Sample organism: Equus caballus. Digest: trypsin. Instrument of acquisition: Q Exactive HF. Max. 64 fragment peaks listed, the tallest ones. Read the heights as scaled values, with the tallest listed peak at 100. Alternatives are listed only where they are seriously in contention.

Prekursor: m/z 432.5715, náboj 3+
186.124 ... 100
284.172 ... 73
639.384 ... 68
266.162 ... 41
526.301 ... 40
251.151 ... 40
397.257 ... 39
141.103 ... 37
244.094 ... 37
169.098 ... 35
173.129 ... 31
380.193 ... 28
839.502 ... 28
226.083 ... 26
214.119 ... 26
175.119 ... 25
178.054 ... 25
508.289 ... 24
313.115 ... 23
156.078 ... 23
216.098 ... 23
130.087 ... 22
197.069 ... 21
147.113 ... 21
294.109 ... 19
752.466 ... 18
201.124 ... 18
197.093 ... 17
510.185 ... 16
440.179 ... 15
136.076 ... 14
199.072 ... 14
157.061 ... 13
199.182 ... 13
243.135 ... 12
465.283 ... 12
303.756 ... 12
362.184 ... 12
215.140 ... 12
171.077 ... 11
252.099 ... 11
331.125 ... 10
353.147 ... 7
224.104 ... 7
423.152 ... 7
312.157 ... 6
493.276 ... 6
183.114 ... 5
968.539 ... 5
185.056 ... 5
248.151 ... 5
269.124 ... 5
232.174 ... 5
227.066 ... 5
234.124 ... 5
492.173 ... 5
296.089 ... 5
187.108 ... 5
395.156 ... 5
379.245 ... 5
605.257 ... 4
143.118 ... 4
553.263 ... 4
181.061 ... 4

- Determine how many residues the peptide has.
  11 residues long.

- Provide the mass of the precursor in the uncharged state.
  First m/z − 1.00728, then × 3: 1294.693 Da.

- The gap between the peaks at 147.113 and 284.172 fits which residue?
  It works out to 137.059, which fits histidine (H) (residue mass 137.059).

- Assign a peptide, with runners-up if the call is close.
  {"NVNESLLELHK": 0.99}

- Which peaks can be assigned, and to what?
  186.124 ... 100 [a2]
284.172 ... 73 [y2]
639.384 ... 68 [y5]
266.162 ... 41 [y2-H2O]
526.301 ... 40 [y4]
251.151 ... 40 [int LH]
397.257 ... 39 [y3]
141.103 ... 37 [unassigned]
244.094 ... 37 [int NE]
169.098 ... 35 [unassigned]
173.129 ... 31 [int SL-CO]
380.193 ... 28 [int ELH]
839.502 ... 28 [y7]
226.083 ... 26 [int NE-H2O]
214.119 ... 26 [b2]
175.119 ... 25 [unassigned]
178.054 ... 25 [unassigned]
508.289 ... 24 [y4-H2O]
313.115 ... 23 [int NES-H2O]
156.078 ... 23 [unassigned]
216.098 ... 23 [int NE-CO]
130.087 ... 22 [y1-NH3]
197.069 ... 21 [unassigned]
147.113 ... 21 [y1]
294.109 ... 19 [unassigned]
752.466 ... 18 [y6]
201.124 ... 18 [int SL]
197.093 ... 17 [b2-NH3]
510.185 ... 16 [unassigned]
440.179 ... 15 [b4-NH3]
136.076 ... 14 [unassigned]
199.072 ... 14 [unassigned]
157.061 ... 13 [unassigned]
199.182 ... 13 [unassigned]
243.135 ... 12 [int LE]
465.283 ... 12 [unassigned]
303.756 ... 12 [unassigned]
362.184 ... 12 [int ELH-H2O]
215.140 ... 12 [int LE-CO]
171.077 ... 11 [unassigned]
252.099 ... 11 [unassigned]
331.125 ... 10 [int NES]
353.147 ... 7 [unassigned]
224.104 ... 7 [unassigned]
423.152 ... 7 [unassigned]
312.157 ... 6 [unassigned]
493.276 ... 6 [int LELH]
183.114 ... 5 [int SL-H2O]
968.539 ... 5 [y8]
185.056 ... 5 [unassigned]
248.151 ... 5 [unassigned]
269.124 ... 5 [unassigned]
232.174 ... 5 [unassigned]
227.066 ... 5 [unassigned]
234.124 ... 5 [unassigned]
492.173 ... 5 [unassigned]
296.089 ... 5 [unassigned]
187.108 ... 5 [unassigned]
395.156 ... 5 [unassigned]
379.245 ... 5 [y3-H2O]
605.257 ... 4 [unassigned]
143.118 ... 4 [unassigned]
553.263 ... 4 [unassigned]
181.061 ... 4 [unassigned]